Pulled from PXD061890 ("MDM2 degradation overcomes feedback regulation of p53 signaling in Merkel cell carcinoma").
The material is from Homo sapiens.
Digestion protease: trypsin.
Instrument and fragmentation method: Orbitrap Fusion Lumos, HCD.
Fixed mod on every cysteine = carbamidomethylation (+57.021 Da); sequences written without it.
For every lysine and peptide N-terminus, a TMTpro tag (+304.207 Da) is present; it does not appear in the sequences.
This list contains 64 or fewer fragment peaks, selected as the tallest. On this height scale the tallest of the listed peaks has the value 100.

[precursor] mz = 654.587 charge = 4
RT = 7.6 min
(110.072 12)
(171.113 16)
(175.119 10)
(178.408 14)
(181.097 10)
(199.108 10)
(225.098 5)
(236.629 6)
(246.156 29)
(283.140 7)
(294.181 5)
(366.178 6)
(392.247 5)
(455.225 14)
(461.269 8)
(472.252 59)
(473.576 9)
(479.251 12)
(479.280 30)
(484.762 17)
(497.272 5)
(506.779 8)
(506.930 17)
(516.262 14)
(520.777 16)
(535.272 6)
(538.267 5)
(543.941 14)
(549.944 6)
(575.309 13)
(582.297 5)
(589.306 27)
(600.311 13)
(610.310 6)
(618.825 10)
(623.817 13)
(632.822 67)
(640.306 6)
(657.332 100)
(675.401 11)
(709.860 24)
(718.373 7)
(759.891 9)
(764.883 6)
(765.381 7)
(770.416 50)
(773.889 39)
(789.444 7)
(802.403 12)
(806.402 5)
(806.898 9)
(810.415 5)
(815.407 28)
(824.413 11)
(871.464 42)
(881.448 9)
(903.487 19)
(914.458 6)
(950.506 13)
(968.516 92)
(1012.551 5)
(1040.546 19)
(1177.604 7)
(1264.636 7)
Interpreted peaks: immonium H 110.07 | int LG 171.11 | y1 175.12 | int TP-H2O 181.10 | int TP 199.11 | int HS 225.10 | y4++ 236.63 | y2 246.16 | int PGQ 283.14 | b1 392.25 | y4-NH3 455.23 | b2-H2O 461.27 | y4 472.25 | b11+++ 473.58 | b2 479.28 | y9++ 484.76 | int PTLGQ 497.27 | b12+++ 516.26 | b7++ 520.78 | b13+++ 549.94 | b14+++ 582.30 | b8++ 589.31 | y5 600.31 | y12-H2O++ 618.83 | b9-H2O++ 623.82 | b9++ 632.82 | y6-NH3 640.31 | y6 657.33 | b4 675.40 | b11++ 709.86 | b12-H2O++ 764.88 | b12-NH3++ 765.38 | y7 770.42 | b12++ 773.89 | b5 789.44 | b13-H2O++ 815.41 | b13++ 824.41 | y8 871.46 | b6 903.49 | b15-H2O++ 914.46 | y9-H2O 950.51 | y9 968.52 | a7 1012.55 | b7 1040.55 | b8 1177.60 | b9 1264.64
Best candidate: SSPVNNHHSPGQTPTLGQPEAR
How sure: almost certain
Lower-ranked matches: nothing close
Chemical formula: C104[13C]7H176N34[15N]2O37
Monoisotopic mass: 2614.3173 Da
Neutral mass: 2614.319 Da